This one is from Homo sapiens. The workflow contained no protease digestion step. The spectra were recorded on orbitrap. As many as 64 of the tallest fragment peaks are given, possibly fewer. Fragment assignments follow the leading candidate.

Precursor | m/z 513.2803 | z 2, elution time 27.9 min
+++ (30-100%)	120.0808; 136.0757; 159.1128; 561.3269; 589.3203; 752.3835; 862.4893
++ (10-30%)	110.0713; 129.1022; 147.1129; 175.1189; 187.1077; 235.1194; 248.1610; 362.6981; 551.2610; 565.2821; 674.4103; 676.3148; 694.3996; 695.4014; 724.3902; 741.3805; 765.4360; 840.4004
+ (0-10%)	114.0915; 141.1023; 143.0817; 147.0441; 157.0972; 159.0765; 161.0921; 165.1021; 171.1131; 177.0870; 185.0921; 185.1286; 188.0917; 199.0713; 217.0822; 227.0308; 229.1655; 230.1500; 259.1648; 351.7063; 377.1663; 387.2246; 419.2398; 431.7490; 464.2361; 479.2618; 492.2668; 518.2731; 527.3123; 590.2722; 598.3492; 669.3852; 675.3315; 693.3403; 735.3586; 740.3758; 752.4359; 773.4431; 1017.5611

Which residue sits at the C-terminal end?
A, alanine.

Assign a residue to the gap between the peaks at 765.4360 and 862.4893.
Measured gap 97.0533 versus residue mass 97.0528: a match to proline (P).

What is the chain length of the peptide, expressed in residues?
The peptide is 9 residues long.

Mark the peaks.
imm. H (110.0713); imm. Y (136.0757); y2-18 (143.0817); y2 (161.0921); PHIA internal (419.2398); y8(2+) (431.7490); TRPH internal (492.2668); b4 (518.2731); PTRPH internal (589.3203); a6 (724.3902); b6-17 (735.3586); b6 (752.3835); y7 (765.4360); y8 (862.4893)

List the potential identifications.
YPTRPHIAA
Posterior probability: 99%

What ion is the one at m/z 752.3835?
At m/z 752.3835: b6, corresponding to the first 6 residues (YPTRPH), charge 1+.